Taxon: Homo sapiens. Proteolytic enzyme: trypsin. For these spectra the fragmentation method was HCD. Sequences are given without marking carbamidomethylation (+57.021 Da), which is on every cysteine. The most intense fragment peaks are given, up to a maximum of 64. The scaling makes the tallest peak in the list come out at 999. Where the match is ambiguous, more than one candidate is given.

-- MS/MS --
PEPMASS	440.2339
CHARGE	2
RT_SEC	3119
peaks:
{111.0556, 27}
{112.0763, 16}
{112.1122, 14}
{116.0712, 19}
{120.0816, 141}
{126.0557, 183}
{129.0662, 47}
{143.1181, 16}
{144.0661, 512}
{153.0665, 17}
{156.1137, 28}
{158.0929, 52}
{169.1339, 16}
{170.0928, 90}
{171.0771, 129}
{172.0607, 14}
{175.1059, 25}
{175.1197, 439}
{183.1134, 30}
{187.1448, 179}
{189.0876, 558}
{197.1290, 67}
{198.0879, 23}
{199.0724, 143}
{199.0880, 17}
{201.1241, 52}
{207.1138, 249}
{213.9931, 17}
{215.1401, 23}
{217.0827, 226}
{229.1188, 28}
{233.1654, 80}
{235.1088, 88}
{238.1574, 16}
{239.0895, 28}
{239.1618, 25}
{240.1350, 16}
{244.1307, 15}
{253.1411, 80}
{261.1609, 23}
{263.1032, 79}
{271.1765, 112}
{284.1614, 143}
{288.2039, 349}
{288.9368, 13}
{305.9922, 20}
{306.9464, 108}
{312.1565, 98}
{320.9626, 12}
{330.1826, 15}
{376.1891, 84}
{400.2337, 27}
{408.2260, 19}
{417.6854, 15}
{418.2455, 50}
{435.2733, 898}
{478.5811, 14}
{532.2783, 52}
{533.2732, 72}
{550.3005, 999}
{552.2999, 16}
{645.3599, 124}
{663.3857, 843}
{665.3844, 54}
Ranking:
* DTLDFIR | high
Mass error: +3.9 ppm; Share of listed intensity explained: 71%; Backbone bonds with an ion: 5 of 6; Protein match: S1 RNA-binding domain-containing protein 1 (SRBD1, Q8N5C6); Residues: 382-388; Residues whose order the peaks leave open: D1-T2
Annotated peaks:
  120.0816 imm F
  158.0929 y1-NH3
  175.1197 y1
  187.1448 internal TL-CO
  189.0876 a2
  197.1290 internal TL-H2O
  199.0724 b2-H2O
  201.1241 internal LD-CO
  215.1401 internal TL
  217.0827 b2
  229.1188 internal LD
  233.1654 internal FI-CO
  235.1088 internal DF-CO
  261.1609 internal FI
  263.1032 internal DF
  271.1765 y2-NH3
  288.2039 y2
  312.1565 b3-H2O
  376.1891 internal LDF
  418.2455 y3-NH3
  435.2733 y3
  533.2732 y4-NH3
  550.3005 y4
  663.3857 y5